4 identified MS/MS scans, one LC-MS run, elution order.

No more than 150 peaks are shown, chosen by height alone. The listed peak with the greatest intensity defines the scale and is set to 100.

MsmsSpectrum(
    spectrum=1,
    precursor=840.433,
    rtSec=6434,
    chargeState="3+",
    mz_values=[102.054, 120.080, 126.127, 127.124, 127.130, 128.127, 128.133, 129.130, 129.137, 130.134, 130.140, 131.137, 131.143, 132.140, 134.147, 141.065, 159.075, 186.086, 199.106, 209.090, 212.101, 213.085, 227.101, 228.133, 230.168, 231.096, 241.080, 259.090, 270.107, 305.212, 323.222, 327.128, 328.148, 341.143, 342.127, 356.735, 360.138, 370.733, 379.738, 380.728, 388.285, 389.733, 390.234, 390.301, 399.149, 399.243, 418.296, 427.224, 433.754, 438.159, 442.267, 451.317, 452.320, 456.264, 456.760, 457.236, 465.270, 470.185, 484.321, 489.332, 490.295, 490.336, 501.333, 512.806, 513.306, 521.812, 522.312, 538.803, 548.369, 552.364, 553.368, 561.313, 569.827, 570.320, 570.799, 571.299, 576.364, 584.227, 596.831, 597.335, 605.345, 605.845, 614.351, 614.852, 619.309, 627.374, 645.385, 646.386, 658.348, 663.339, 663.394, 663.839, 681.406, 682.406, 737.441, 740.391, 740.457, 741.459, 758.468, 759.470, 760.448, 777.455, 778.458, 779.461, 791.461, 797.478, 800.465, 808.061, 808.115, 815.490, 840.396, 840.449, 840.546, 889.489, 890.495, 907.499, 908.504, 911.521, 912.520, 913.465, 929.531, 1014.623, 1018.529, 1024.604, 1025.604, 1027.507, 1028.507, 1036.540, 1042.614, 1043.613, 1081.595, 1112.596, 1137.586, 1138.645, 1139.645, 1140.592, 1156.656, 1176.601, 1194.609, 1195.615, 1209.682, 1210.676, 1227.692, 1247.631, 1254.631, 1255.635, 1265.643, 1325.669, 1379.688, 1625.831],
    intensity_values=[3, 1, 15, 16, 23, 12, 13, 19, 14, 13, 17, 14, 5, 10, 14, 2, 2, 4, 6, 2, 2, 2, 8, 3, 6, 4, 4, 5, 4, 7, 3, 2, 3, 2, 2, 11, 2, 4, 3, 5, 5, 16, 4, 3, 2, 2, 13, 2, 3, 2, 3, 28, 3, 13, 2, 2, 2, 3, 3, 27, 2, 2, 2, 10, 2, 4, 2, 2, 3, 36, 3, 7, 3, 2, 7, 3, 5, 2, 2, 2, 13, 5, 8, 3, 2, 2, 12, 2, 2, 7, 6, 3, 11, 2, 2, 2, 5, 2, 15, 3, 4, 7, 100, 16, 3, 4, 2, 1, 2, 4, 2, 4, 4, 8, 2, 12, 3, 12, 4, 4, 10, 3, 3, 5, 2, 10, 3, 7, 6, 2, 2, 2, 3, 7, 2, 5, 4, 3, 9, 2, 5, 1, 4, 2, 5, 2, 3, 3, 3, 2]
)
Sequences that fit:
- (+304.21)-LASS(+79.97)LGNLNAGTEEPETK(+304.21) (confident, 98%)
Calculated monoisotopic mass: 2518.2813 Da
What each peak is: 102.05 imm. E, 126.13 reporter, 127.12 reporter, 127.13 reporter, 128.13 reporter, 128.13 reporter, 129.13 reporter, 129.14 reporter, 130.13 reporter, 130.14 reporter, 131.14 reporter, 131.14 reporter, 132.14 reporter, 134.15 reporter, 141.07 AS-H2O internal, 159.08 AS internal, 186.09 NA internal, 199.11 EP-CO internal, 209.09 EP-H2O internal, 213.09 TE-H2O internal, 227.10 EP internal, 228.13 NL internal, 231.10 TE internal, 241.08 EE-H2O internal, 259.09 EE internal, 305.21 cleaved tag, 328.15 PET internal, 342.13 TEE-H2O internal, 360.14 TEE internal, 380.73 y4-H2O 2+, 389.73 y4 2+, 390.23 y4 2+ 13C, 390.30 a1, 418.30 b1, 451.32 y1, 452.32 y1 13C, 489.33 b2, 490.34 b2 13C, 548.37 a3, 552.36 y2, 553.37 y2 13C, 576.36 b3, 645.39 b4-H3PO4, 646.39 b4-H3PO4 13C, 663.39 y3-H2O, 681.41 y3, 682.41 y3 13C, 758.47 b5-H3PO4, 759.47 b5-H3PO4 13C, 760.45 y4-H2O, 778.46 y4, 779.46 y4 13C, 815.49 b6-H3PO4, 889.49 y5-H2O, 890.50 y5-H2O 13C, 907.50 y5, 908.50 y5 13C, 913.47 b6, 929.53 b7-H3PO4, 1018.53 y6-H2O, 1027.51 b7, 1028.51 b7 13C, 1036.54 y6, 1042.61 b8-H3PO4, 1043.61 b8-H3PO4 13C, 1112.60 a8, 1137.59 y7, 1140.59 b8, 1156.66 b9-H3PO4, 1176.60 y8-H2O, 1194.61 y8, 1195.62 y8 13C, 1227.69 b10-H3PO4, 1247.63 y9-H2O, 1254.63 b9, 1255.64 b9 13C, 1265.64 y9, 1325.67 b10, 1379.69 y10

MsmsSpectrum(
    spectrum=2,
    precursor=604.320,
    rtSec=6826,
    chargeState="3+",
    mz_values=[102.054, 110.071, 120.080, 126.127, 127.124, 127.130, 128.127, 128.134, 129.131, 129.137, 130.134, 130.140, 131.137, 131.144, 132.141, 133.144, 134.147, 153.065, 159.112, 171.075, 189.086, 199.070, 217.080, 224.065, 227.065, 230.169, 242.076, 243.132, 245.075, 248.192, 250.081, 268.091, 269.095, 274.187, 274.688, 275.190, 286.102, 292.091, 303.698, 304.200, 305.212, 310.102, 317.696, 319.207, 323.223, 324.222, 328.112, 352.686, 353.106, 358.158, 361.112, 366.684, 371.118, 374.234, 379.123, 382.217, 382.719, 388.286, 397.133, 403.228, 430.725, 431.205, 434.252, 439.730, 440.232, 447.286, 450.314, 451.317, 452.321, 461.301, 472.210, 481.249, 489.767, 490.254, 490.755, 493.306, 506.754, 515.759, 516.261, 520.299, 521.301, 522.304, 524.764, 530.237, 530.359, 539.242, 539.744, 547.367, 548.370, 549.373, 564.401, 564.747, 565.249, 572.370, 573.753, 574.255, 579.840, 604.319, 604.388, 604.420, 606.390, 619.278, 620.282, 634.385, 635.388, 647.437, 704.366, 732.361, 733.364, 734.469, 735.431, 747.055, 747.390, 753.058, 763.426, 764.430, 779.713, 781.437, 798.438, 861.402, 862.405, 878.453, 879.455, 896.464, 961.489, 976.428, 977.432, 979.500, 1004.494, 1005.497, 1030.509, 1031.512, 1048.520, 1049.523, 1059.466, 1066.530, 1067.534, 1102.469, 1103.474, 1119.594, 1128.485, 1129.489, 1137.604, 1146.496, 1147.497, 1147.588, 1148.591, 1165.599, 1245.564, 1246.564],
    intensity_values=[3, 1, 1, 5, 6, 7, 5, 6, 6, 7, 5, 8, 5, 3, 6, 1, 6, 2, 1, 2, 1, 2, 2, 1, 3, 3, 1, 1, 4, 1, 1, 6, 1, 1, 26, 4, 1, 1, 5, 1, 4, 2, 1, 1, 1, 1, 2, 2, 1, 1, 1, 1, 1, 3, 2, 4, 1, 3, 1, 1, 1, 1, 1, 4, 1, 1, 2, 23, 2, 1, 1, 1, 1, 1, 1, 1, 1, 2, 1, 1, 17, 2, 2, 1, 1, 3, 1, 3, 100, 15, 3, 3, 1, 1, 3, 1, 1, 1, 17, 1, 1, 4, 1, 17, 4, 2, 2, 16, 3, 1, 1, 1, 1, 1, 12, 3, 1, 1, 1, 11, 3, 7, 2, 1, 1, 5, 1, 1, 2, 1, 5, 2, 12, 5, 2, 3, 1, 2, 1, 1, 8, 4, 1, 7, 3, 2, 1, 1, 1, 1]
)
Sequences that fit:
- (+304.21)-S(+79.97)FLEDTSVPK(+304.21) (confident, 99%)
Calculated monoisotopic mass: 1809.9411 Da
What each peak is: 102.05 imm. E, 120.08 imm. F, 126.13 reporter, 127.12 reporter, 127.13 reporter, 128.13 reporter, 128.13 reporter, 129.13 reporter, 129.14 reporter, 130.13 reporter, 130.14 reporter, 131.14 reporter, 131.14 reporter, 132.14 reporter, 133.14 reporter, 134.15 reporter, 171.08 TS-H2O internal, 189.09 TS internal, 199.07 DT-H2O internal, 217.08 DT internal, 227.07 ED-H2O internal, 243.13 LE internal, 245.08 ED internal, 274.69 y2 2+, 275.19 y2 2+ 13C, 305.21 cleaved tag, 324.22 y3 2+, 358.16 LED internal, 451.32 y1, 452.32 y1 13C, 472.21 b1, 521.30 b2-H3PO4, 522.30 b2-H3PO4 13C, 530.36 y2-H2O, 548.37 y2, 549.37 y2 13C, 604.32 precursor 3+, 619.28 b2, 620.28 b2 13C, 634.39 b3-H3PO4, 635.39 b3-H3PO4 13C, 647.44 y3, 704.37 a3, 732.36 b3, 733.36 b3 13C, 734.47 y4, 763.43 b4-H3PO4, 764.43 b4-H3PO4 13C, 861.40 b4, 862.41 b4 13C, 878.45 b5-H3PO4, 879.46 b5-H3PO4 13C, 976.43 b5, 977.43 b5 13C, 979.50 b6-H3PO4, 1059.47 b6-H2O, 1066.53 b7-H3PO4, 1067.53 b7-H3PO4 13C, 1146.50 b7-H2O, 1147.50 b7-H2O 13C, 1165.60 b8-H3PO4, 1245.56 b8-H2O, 1246.56 b8-H2O 13C

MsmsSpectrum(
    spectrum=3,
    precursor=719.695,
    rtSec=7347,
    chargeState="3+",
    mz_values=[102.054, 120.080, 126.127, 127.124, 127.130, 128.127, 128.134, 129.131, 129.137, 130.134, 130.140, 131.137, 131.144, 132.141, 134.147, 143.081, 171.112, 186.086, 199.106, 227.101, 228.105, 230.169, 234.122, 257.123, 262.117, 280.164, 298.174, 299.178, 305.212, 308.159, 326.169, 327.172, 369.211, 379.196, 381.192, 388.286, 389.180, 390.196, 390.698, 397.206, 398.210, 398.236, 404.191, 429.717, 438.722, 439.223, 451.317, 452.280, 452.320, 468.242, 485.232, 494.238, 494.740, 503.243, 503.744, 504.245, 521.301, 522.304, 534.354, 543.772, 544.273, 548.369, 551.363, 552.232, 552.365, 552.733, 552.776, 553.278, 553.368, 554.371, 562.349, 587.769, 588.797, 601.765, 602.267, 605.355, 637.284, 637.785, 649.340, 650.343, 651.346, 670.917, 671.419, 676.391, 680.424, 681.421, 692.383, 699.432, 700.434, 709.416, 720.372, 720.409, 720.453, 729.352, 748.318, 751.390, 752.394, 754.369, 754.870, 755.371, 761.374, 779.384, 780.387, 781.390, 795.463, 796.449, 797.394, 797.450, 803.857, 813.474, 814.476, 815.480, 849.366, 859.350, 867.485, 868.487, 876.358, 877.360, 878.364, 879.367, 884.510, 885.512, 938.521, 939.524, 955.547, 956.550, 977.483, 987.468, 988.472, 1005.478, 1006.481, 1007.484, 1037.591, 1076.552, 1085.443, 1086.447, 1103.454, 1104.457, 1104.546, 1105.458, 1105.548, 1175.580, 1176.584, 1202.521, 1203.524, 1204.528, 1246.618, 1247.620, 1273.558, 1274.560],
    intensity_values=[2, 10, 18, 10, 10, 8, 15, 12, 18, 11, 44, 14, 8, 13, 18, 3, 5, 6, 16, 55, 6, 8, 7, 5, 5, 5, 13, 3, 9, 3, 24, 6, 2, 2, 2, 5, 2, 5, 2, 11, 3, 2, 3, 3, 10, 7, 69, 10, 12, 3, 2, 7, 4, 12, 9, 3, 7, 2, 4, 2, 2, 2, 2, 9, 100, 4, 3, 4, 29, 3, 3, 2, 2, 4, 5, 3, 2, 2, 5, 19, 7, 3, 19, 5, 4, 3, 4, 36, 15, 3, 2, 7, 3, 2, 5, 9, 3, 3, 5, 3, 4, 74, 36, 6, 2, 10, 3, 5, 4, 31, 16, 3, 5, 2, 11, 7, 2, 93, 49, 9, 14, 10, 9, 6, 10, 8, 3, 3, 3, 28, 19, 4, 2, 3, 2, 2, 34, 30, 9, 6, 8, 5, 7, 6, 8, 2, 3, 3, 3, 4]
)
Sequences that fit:
- (+304.21)-FS(+79.97)EEPEVAANFTK(+304.21) (confident, 98%)
Calculated monoisotopic mass: 2156.0688 Da
What each peak is: 102.05 imm. E, 120.08 imm. F, 126.13 reporter, 127.12 reporter, 127.13 reporter, 128.13 reporter, 128.13 reporter, 129.13 reporter, 129.14 reporter, 130.13 reporter, 130.14 reporter, 131.14 reporter, 131.14 reporter, 132.14 reporter, 134.15 reporter, 143.08 AA internal, 171.11 VA internal, 186.09 AN internal, 199.11 EP-CO internal, 227.10 EP internal, 228.11 EP internal 13C, 234.12 NF-CO internal, 257.12 AAN internal, 262.12 NF internal, 305.21 cleaved tag, 308.16 PEV-H2O internal, 326.17 PEV internal, 327.17 PEV internal 13C, 397.21 PEVA internal, 398.21 PEVA internal 13C, 398.24 y4-H2O 2+, 404.19 AANF internal, 451.32 y1, 452.28 b1, 452.32 y1 13C, 468.24 PEVAA internal, 521.30 b2-H3PO4, 522.30 b2-H3PO4 13C, 534.35 y2-H2O, 552.37 y2, 650.34 b3-H3PO4, 651.35 b3-H3PO4 13C, 681.42 y3-H2O, 699.43 y3, 700.43 y3 13C, 748.32 b3, 779.38 b4-H3PO4, 780.39 b4-H3PO4 13C, 781.39 b4-H3PO4 13C2, 795.46 y4-H2O, 796.45 y4-NH3, 797.45 y4-NH3 13C, 813.47 y4, 814.48 y4 13C, 815.48 y4 13C2, 849.37 a4, 859.35 b4-H2O, 867.49 y5-NH3, 868.49 y5-NH3 13C, 877.36 b4, 878.36 b4 13C, 879.37 b4 13C2, 884.51 y5, 885.51 y5 13C, 938.52 y6-NH3, 939.52 y6-NH3 13C, 955.55 y6, 956.55 y6 13C, 1005.48 b6-H3PO4, 1006.48 b6-H3PO4 13C, 1007.48 b6-H3PO4 13C2, 1037.59 y7-NH3, 1085.44 b6-H2O, 1086.45 b6-H2O 13C, 1103.45 b6, 1104.46 b6 13C, 1104.55 b7-H3PO4, 1105.46 b6 13C2, 1105.55 b7-H3PO4 13C, 1175.58 b8-H3PO4, 1176.58 b8-H3PO4 13C, 1202.52 b7, 1203.52 b7 13C, 1204.53 b7 13C2, 1246.62 b9-H3PO4, 1247.62 b9-H3PO4 13C, 1273.56 b8, 1274.56 b8 13C

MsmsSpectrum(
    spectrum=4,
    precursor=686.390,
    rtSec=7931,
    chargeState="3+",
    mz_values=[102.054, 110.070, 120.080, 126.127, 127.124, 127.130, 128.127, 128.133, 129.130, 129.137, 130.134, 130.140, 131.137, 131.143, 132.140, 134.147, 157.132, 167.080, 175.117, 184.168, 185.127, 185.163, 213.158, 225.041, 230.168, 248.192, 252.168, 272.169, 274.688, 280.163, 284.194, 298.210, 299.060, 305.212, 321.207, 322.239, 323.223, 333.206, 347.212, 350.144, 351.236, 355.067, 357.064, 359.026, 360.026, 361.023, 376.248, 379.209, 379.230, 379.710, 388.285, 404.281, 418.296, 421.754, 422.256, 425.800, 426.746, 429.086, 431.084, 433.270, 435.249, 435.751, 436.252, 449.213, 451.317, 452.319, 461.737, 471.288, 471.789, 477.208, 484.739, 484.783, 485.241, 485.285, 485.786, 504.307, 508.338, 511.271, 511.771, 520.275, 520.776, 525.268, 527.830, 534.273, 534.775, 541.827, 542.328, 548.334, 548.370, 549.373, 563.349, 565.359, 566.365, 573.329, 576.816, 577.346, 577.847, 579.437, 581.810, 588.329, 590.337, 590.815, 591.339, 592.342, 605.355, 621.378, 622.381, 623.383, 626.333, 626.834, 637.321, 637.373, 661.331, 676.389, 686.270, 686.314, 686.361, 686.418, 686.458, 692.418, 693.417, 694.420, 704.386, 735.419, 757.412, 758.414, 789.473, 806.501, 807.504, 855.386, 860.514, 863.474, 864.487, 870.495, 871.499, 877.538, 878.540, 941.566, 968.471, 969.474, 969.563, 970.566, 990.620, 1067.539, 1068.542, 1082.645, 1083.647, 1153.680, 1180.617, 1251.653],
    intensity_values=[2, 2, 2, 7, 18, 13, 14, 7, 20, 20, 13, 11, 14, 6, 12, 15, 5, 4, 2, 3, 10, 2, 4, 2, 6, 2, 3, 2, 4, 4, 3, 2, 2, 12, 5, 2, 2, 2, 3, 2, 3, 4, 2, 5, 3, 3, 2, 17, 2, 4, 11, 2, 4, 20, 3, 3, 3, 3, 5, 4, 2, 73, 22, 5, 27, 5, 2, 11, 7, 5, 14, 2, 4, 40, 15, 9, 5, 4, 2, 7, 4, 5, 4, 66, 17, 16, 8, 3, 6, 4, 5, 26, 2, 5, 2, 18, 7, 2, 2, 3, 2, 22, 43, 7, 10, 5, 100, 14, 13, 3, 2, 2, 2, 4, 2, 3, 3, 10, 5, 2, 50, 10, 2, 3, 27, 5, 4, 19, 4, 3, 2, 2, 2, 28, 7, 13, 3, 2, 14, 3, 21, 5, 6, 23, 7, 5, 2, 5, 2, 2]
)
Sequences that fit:
- (+304.21)-QASPS(+79.97)IVIALAGNK(+304.21) (fairly confident, 85%)
- (+304.21)-QAS(+79.97)PSIVIALAGNK(+304.21) (doubtful, 15%)
The fragments leave the site open.
Calculated monoisotopic mass: 2056.1579 Da
What each peak is (first sequence): 126.13 reporter, 127.12 reporter, 127.13 reporter, 128.13 reporter, 128.13 reporter, 129.13 reporter, 129.14 reporter, 130.13 reporter, 130.14 reporter, 131.14 reporter, 131.14 reporter, 132.14 reporter, 134.15 reporter, 157.13 IA-CO internal, 185.13 IA internal, 185.16 IV-CO internal, 213.16 IV internal, 284.19 VIA internal, 298.21 IAL internal, 305.21 cleaved tag, 347.21 y4 2+, 433.27 b1, 451.32 y1, 452.32 y1 13C, 477.21 PS(+79.97)IV internal, 504.31 b2, 548.33 y2-NH3, 563.35 a3, 565.36 y2, 566.37 y2 13C, 573.33 b3-H2O, 591.34 b3, 592.34 b3 13C, 605.36 y3-NH3, 622.38 y3, 623.38 y3 13C, 661.33 PS(+79.97)IVIA internal, 676.39 y4-NH3, 693.42 y4, 694.42 y4 13C, 757.41 b5-H3PO4, 758.41 b5-H3PO4 13C, 789.47 y5-NH3, 806.50 y5, 807.50 y5 13C, 855.39 b5, 860.51 y6-NH3, 870.50 b6-H3PO4, 871.50 b6-H3PO4 13C, 877.54 y6, 878.54 y6 13C, 968.47 b6, 969.47 b6 13C, 969.56 b7-H3PO4, 970.57 b7-H3PO4 13C, 990.62 y7, 1067.54 b7, 1068.54 b7 13C, 1082.65 b8-H3PO4, 1083.65 b8-H3PO4 13C, 1153.68 b9-H3PO4, 1180.62 b8, 1251.65 b9

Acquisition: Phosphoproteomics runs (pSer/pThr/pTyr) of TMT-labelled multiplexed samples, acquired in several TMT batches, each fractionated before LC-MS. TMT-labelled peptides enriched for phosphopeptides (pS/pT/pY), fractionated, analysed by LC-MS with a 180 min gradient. Experimental condition: fraction: 7. Protease for the digest: trypsin. Fragmentation was done with HCD.